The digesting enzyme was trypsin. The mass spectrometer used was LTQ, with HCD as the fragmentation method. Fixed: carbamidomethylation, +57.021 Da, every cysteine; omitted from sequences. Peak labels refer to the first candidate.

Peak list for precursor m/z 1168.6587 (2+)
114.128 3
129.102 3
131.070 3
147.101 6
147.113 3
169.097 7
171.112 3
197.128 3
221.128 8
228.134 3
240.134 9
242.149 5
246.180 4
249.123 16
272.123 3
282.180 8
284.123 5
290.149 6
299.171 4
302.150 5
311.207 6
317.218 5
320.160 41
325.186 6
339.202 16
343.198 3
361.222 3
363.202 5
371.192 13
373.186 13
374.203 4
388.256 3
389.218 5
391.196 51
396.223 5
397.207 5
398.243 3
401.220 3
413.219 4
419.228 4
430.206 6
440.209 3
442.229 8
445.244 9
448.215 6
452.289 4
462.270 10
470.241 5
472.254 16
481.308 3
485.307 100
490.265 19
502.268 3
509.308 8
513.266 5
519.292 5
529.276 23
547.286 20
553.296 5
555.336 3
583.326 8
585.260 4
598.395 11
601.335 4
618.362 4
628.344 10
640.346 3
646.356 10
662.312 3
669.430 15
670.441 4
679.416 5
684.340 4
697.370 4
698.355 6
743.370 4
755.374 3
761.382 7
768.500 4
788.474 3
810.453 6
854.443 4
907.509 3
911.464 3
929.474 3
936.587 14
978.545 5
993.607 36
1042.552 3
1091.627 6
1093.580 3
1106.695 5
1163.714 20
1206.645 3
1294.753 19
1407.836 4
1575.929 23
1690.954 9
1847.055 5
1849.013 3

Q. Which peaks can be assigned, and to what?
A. [(147.113, "y1+ +K"), (246.180, "y2+ +V"), (317.218, "y3+ +A"), (388.256, "y4+ +A"), (485.307, "y5+ +P"), (598.395, "y6+ +I"), (669.430, "y7+ +A"), (768.500, "y8+ +V"), (936.587, "y10+ +PA"), (993.607, "y11+ +G"), (1106.695, "y12+ +I"), (1163.714, "y13+ +G"), (1294.753, "y14+ +M"), (1407.836, "y15+ +I"), (1575.929, "y17+ +PA"), (788.474, "y17++"), (1690.954, "y18+ +D"), (1847.055, "y20+ +GV"), (249.123, "b2+ +TF"), (320.160, "b3+ +A"), (391.196, "b4+ +A"), (490.265, "b5+ +V"), (547.286, "b6+ +G"), (646.356, "b7+ +V"), (761.382, "b8+ +D"), (929.474, "b10+ +PA"), (1042.552, "b11+ +I"), (129.102, "y1-H2O+"), (302.150, "b3-H2O+"), (373.186, "b4-H2O+"), (472.254, "b5-H2O+"), (529.276, "b6-H2O+"), (628.344, "b7-H2O+"), (743.370, "b8-H2O+"), (911.464, "b10-H2O+"), (221.128, "a2+"), (363.202, "a4+"), (462.270, "a5+"), (519.292, "a6+"), (618.362, "a7+"), (169.097, "int PA"), (171.112, "int AV"), (228.134, "int AVG"), (240.134, "int PAA"), (242.149, "int AAV"), (272.123, "int GVD"), (282.180, "int PAI"), (284.123, "int DPA"), (290.149, "int FAA"), (299.171, "int AAVG"), (325.186, "int GIGP"), (339.202, "int IGPA"), (371.192, "int VGVD"), (389.218, "int FAAV"), (397.207, "int DPAI"), (413.219, "int PAIM"), (452.289, "int PAVAI"), (470.241, "int PAIMG"), (583.326, "int PAIMGI")]

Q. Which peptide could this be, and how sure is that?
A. TFAAVGVDPAIMGIGPAVAIPAAVK
Estimated confidence: high

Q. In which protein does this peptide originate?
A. 3-ketoacyl-CoA thiolase 2, peroxisomal (PED1, Q56WD9), residues 322 to 346.

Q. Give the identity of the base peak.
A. The ion observed at m/z 485.307 is y5+. It represents the last 5 residues (PAAVK), charge 1+.

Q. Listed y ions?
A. y1, y2, y3, y4, y5, y6, y7, y8, y10, y11, y12, y13, y14, y15, y17, y18 and y20.

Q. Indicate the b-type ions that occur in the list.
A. b2, b3, b4, b5, b6, b7, b8, b10 and b11.